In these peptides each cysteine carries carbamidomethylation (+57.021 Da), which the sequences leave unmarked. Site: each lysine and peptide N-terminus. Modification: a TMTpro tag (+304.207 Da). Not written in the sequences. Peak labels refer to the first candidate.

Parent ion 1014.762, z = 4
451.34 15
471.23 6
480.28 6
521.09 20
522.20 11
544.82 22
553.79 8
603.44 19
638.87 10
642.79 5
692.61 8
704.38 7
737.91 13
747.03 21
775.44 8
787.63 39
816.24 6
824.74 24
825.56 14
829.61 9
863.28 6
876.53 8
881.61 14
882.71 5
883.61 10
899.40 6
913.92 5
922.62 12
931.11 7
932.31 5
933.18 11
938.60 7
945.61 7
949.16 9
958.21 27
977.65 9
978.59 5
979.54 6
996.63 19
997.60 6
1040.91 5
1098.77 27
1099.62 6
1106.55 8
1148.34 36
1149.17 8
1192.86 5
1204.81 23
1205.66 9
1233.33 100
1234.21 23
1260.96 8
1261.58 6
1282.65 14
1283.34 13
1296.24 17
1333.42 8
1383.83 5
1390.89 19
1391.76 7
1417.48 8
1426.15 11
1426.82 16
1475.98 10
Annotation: 1233.33 -> y22^2, 787.63 -> b13-H2O^2, 1148.34 -> y20^2, 1098.77 -> y19^2, 1204.81 -> y21^2, 747.03 -> b12^2, 603.44 -> b9^2, 1390.89 -> y25^2, 881.61 -> b15^2, 1282.65 -> y23^2, 1426.15 -> y26^2, 1475.98 -> y27^2, 977.65 -> b7, 775.44 -> b5, 1333.42 -> y24^2, 1106.55 -> b8, 876.53 -> b6, 704.38 -> b4, 979.54 -> b17-H2O^2, 480.28 -> y4-H2O, 978.59 -> b7 13C, 1040.91 -> y18^2
ID: GENVATTEVADTVGLVDFVQEVNVYGVHVPDHEGR
P(correct): 90%
Chemical formula: C171[13C]7H276N46[15N]2O60 | Theoretical neutral mass: 4055.0197 Da | Backbone bonds with an ion: 14 of 34 | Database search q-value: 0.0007 | Source protein: Long-chain fatty acid transport protein 2 (SLC27A2, O14975) | Location: 489-523 | Measured neutral mass: 4055.019 Da

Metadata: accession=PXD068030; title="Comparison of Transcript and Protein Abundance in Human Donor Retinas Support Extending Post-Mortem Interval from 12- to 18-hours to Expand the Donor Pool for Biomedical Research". Organism(s): Homo sapiens. The sample: material: retina (macular punch inferior to fovea); mixed in multiplex: post-mortem interval 12 h and 18 h, 7 donors; fraction: high pH fraction 22% acetonitrile. Proteolytic enzyme: trypsin. Fragmentation: CID; instrument: Orbitrap Eclipse. The fragment scans are low resolution (about ±0.5 m/z).